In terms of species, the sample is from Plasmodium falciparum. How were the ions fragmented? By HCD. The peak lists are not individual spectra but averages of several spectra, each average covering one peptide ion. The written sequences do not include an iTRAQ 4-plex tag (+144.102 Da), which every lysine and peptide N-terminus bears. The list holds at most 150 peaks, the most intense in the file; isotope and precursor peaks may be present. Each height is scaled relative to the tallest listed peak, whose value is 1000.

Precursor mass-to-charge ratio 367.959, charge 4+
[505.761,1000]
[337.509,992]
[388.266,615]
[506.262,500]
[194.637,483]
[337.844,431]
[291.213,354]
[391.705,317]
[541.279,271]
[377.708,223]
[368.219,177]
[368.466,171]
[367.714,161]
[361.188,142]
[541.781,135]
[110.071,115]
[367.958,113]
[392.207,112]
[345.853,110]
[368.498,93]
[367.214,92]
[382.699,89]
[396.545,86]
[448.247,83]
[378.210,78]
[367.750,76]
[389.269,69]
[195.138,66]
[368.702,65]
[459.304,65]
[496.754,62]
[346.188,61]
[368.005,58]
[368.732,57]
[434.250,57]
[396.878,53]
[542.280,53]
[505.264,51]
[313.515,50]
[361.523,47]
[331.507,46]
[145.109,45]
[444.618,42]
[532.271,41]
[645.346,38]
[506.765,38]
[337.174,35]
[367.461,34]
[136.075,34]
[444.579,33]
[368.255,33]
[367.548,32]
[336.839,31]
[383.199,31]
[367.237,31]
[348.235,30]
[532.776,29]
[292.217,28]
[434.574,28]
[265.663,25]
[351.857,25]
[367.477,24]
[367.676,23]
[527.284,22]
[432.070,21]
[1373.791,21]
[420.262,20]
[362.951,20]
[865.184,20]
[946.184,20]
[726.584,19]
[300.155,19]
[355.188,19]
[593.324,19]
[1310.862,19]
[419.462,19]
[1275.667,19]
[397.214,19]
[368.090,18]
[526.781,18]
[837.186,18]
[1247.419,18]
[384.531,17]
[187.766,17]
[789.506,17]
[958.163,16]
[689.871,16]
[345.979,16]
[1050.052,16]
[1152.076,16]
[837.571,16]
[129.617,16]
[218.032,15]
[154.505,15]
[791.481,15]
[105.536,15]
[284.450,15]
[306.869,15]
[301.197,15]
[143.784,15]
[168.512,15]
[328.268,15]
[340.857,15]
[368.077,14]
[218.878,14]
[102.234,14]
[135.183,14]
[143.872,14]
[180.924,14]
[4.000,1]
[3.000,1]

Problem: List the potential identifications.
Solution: IYHSHIDAPK 95%

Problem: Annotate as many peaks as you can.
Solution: 291.21 y1, 388.27 y2, 194.64 y2^2, 459.30 y3, 645.35 b4, 391.71 b5^2, 448.25 b6^2, 505.76 b7^2, 337.51 b7^3, 541.28 b8^2, 361.19 b8^3, 382.70 b5-H2O^2, 496.75 b7-H2O^2, 532.27 b8-H2O^2, 367.96 p^4, 300.16 internal-IDA, 110.07 imm H, 136.08 imm Y, 145.11 cleaved tag, 195.14 y2^2 iso1, 292.22 y1 iso1, 337.84 b7^3 iso1, 361.52 b8^3 iso1, 383.20 b5-H2O^2 iso1, 389.27 y2 iso1, 392.21 b5^2 iso1, 506.26 b7^2 iso1, 506.77 b7^2 iso2, 532.78 b8-H2O^2 iso1, 541.78 b8^2 iso1, 542.28 b8^2 iso2

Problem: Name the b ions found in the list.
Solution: b4, b5, b6, b7 and b8.

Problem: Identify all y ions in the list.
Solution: y1, y2 and y3.

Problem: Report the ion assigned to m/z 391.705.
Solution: That's b5^2 at m/z 391.705, in other words the first 5 residues (IYHSH), charge 2+.